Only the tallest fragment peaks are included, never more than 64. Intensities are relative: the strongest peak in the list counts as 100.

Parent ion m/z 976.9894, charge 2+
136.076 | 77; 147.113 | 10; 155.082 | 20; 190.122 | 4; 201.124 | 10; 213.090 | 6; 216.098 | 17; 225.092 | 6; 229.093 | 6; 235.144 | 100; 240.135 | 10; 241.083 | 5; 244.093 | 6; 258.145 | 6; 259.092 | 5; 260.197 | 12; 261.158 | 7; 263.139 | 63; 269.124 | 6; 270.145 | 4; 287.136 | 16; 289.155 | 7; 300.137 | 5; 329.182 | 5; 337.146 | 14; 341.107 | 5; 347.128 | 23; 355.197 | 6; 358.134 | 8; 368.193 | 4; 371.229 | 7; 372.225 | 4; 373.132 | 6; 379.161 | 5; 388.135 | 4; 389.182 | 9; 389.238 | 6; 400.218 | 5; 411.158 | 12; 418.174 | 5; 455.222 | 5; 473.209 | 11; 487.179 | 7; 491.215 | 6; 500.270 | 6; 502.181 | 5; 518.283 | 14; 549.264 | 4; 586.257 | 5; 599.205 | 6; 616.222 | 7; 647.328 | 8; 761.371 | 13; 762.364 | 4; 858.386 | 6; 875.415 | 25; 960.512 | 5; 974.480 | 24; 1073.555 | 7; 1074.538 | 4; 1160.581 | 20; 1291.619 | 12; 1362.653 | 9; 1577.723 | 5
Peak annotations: {"147.11": "y1", "260.20": "y2", "389.24": "y3", "518.28": "y4", "647.33": "y5", "761.37": "y6", "875.42": "y7", "974.48": "y8", "1073.56": "y9", "1160.58": "y10", "1291.62": "y11", "1362.65": "y12", "263.14": "b2", "371.23": "y3-H2O", "500.27": "y4-H2O", "858.39": "y7-NH3", "235.14": "a2", "201.12": "internal LS", "216.10": "internal SGA", "229.09": "internal NN", "240.14": "internal LSG-H2O", "241.08": "internal EE-H2O", "244.09": "internal NE", "258.15": "internal LSG", "259.09": "internal EE", "287.14": "internal SGAA", "329.18": "internal LSGA", "358.13": "internal NNE", "388.14": "internal EEE", "400.22": "internal SVVN", "487.18": "internal NNEE", "502.18": "internal NEEE", "136.08": "imm. Y"}
Leading candidate: YVLSGAAMSVVNNEEELK
Chance of being right: 0.99
Modifications: none | Elemental formula: C84H137N21O30S | Precursor error: +4.2 ppm | Intensity explained: 71% | Backbone bonds with an ion: 13 of 17 | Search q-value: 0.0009 | Organism: Saccharomyces cerevisiae | Specificity: one end was not made by the enzyme | Order not fixed by the main ion series: Y1-V2, L3-A6

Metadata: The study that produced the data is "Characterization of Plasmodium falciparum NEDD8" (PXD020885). In terms of species, the sample is from Saccharomyces cerevisiae. Experimental condition: strain: BY4741; material: anti-HA immunoprecipitate of cell lysate; genotype: rub1 deletion expressing HA-tagged P. falciparum NEDD8; treatment: anti-HA immunoprecipitation; medium: YPD; extract: in-gel tryptic digest. Proteins were cut into peptides with trypsin. Setup: Q Exactive HF, HCD.